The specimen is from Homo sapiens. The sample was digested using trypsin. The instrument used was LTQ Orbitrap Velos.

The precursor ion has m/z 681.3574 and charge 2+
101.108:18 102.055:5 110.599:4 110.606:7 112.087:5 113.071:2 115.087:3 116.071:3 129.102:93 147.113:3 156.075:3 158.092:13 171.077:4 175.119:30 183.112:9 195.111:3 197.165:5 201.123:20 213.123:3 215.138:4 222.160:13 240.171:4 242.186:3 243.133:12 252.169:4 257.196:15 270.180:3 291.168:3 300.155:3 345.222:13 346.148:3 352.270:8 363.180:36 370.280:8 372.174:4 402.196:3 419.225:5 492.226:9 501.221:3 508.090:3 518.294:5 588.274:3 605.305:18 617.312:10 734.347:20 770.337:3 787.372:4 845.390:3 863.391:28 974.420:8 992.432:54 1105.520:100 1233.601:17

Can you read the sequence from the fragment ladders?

Precursor (2+) at m/z 681.3574: neutral mass 1360.700 Da.

The y-ion series, read from the C-terminus, with a start of 19.018 (water plus a proton):
y1 175.119: +156.101 = R
y3 363.180: +188.061 = maybe G + M, or S + T; order not shown
y4 492.226: +129.046 = E
y5 605.305: +113.079 = L/I
y6 734.347: +129.042 = E
y7 863.391: +129.044 = E
y8 992.432: +129.041 = E
y9 1105.520: +113.088 = L/I
y10 1233.601: +128.081 = K
The last y ion falls 128.11 short of MH+, which corresponds to K

b-ion series, N-terminus onward, starting at 1.007 (a proton):
b2 257.196: +256.189 = tentatively K + K
b3 370.280: +113.084 = L/I

From these steps alone: KKLEEELE<188.061>R. L is written for L/I.

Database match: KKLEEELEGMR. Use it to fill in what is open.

Gap 188.061 -> GM (188.062)
Total: 1360.702 Da calculated, 1360.700 Da from the precursor.

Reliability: 0.99
Matched peaks: 175.119 (y1) | 363.180 (y3) | 492.226 (y4) | 605.305 (y5) | 734.347 (y6) | 863.391 (y7) | 992.432 (y8) | 1105.520 (y9) | 1233.601 (y10) | 617.312 (y10++) | 257.196 (b2) | 370.280 (b3) | 158.092 (y1-NH3) | 588.274 (y5-NH3) | 974.420 (y8-H2O) | 240.171 (b2-NH3) | 352.270 (b3-H2O) | 101.108 (a1) | 215.138 (internal LE-CO) | 242.186 (internal KL) | 243.133 (internal LE) | 300.155 (internal LEG) | 372.174 (internal LEE) | 501.221 (internal LEEE) | 102.055 (imm(E)) | 112.087 (imm(R-NH3))